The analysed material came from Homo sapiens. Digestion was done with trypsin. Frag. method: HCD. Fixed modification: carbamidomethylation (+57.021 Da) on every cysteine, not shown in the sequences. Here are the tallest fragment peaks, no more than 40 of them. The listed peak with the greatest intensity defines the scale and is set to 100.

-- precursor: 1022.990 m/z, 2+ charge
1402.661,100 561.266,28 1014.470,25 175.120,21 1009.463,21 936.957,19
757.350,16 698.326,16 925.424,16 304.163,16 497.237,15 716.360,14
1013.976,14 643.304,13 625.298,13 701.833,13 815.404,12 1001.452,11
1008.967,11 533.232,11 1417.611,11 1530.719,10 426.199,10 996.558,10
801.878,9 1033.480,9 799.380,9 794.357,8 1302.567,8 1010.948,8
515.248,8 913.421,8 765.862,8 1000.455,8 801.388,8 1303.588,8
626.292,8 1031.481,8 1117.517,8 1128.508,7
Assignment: GDGTLAQPSTSSQGPKGEGDR
Confidence in the match: 90%
Modified residues: none
Elemental formula: C81H133N27O35
Share of listed intensity explained: 56%
Bonds covered: 8 of 20
Observed mass: 2043.965 Da
Order not shown by the fragments: G1-D2, G3-L5, P8-T10, S11-Q13, G14-K16, G17-D20
Labelled peaks: 175.12 y1, 426.20 b5-H2O, 497.24 b6-H2O, 515.25 b6, 533.23 y5, 625.30 b7-H2O, 643.30 b7, 701.83 y14(2+), 757.35 y15-NH3(2+), 765.86 y15(2+), 801.39 y16(2+), 815.40 y8, 936.96 y19(2+), 1013.98 parent-H2O(2+), 1014.47 parent-NH3(2+), 1117.52 y11, 1402.66 y14, 1530.72 y15